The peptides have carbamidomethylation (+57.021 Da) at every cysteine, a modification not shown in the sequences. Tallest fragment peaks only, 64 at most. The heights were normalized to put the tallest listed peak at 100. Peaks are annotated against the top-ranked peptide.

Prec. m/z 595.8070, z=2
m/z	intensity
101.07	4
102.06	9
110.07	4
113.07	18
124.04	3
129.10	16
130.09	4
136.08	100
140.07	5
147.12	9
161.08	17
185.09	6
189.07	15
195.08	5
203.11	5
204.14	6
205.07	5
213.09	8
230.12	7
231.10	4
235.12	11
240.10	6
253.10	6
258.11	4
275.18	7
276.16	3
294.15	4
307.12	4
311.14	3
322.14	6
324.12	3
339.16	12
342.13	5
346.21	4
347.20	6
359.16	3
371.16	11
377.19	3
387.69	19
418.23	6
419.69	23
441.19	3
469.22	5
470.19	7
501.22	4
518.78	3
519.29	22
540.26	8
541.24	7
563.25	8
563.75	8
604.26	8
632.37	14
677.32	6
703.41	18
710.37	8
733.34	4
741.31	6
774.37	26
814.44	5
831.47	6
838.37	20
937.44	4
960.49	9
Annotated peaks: 147.12 [y1 +K], 347.20 [y3 +AE], 418.23 [y4 +A], 519.29 [y5 +T], 632.37 [y6 +I], 703.41 [y7 +A], 831.47 [y8 +Q], 231.10 [b2 +ET], 129.10 [y1-H2O], 130.09 [y1-NH3], 814.44 [y8-NH3], 213.09 [b2-H2O], 342.13 [b3-H2O], 470.19 [b4-H2O], 541.24 [b5-H2O], 102.06 [a1], 203.11 [a2], 359.16 [int TEQ], 101.07 [imm. Q]
Best candidate: ETEQAITAAEK - almost certain
Mods: none
Calculated mass: 1189.5826 Da
Precursor mass error: +14.1 ppm
Intensity explained: 26%
Backbone bonds with an ion: 8 of 10
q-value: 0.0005
Precursor neutral mass: 1189.599 Da

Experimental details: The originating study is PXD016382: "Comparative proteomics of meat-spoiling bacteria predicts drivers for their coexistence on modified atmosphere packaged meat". Conditions of this sample: material: bacterial cells; medium: meat simulation medium; time: exponential growth phase. Enzyme used for proteolysis: trypsin. MS/MS on Q Exactive HF-X, fragmentation by HCD.